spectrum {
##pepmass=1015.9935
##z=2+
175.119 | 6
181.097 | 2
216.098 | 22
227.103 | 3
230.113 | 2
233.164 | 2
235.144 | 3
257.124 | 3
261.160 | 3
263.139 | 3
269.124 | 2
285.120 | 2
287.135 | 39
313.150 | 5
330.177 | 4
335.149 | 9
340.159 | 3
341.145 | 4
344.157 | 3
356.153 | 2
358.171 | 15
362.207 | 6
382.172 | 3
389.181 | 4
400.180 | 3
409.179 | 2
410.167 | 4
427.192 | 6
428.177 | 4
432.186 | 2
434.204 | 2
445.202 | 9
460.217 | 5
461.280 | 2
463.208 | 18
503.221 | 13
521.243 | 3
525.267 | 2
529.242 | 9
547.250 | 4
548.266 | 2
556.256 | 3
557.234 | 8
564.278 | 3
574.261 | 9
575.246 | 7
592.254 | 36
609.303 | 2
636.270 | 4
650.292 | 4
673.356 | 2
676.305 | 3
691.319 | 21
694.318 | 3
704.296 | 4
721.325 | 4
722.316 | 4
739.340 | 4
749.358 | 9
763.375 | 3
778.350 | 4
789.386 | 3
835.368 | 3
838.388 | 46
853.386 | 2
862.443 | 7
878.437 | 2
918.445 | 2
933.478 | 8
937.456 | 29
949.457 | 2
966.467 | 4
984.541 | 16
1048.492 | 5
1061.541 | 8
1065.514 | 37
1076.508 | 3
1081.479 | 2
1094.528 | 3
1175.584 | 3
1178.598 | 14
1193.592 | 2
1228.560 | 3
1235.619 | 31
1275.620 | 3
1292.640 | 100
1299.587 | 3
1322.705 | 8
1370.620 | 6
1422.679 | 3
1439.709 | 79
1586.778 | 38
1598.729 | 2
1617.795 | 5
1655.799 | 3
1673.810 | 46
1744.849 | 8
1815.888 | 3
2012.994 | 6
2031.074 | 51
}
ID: TNAASFFGGLQVFVEQC[+57.0215]R
Match probability: 99%
Molecular formula: C90H135N25O27S; Theoretical neutral mass: 2029.9680 Da; Cleavages seen: 15 of 17; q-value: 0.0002; Precursor neutral mass: 2029.972 Da
Interpreted peaks: 1292.64 -> y11, 838.39 -> y6, 1673.81 -> y14, 287.14 -> b3, 1586.78 -> y13, 1065.51 -> y8, 592.25 -> y4, 1235.62 -> y10, 937.46 -> y7, 216.10 -> b2, 691.32 -> y5, 463.21 -> y3, 358.17 -> b4, 1178.60 -> y9, 574.26 -> b6-H2O, 335.15 -> y2, 445.20 -> b5, 1744.85 -> y15, 575.25 -> b6-NH3, 427.19 -> b5-H2O, 175.12 -> y1, 1048.49 -> y8-NH3, 428.18 -> b5-NH3, 966.47 -> b10, 739.34 -> b7, 778.35 -> b8-H2O, 330.18 -> a4, 721.33 -> b7-H2O, 341.15 -> b4-NH3, 722.32 -> b7-NH3, 1655.80 -> y14-H2O, 257.12 -> NAA internal, 1275.62 -> y11-NH3, 835.37 -> b9-H2O, 1175.58 -> b12-H2O, 1076.51 -> b11-H2O, 344.16 -> NAAS internal, 340.16 -> b4-H2O, 1094.53 -> b11, 1815.89 -> y16, 1193.59 -> b12, 269.12 -> b3-H2O, 230.11 -> AAS internal, 853.39 -> b9, 609.30 -> y10-H2O²⁺

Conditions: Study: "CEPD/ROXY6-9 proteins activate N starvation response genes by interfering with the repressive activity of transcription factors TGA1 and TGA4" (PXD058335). The specimen is from Arabidopsis thaliana. Experimental condition: strain: Col-0; material: root; treatment: biotin 150 µM, 1 h; extract: streptavidin pull-down of biotinylated proteins. The enzyme used for digestion was trypsin. The instrument in this experiment was Q Exactive HF. Where isotope peaks gave a fragment's charge, it was converted to its singly charged m/z.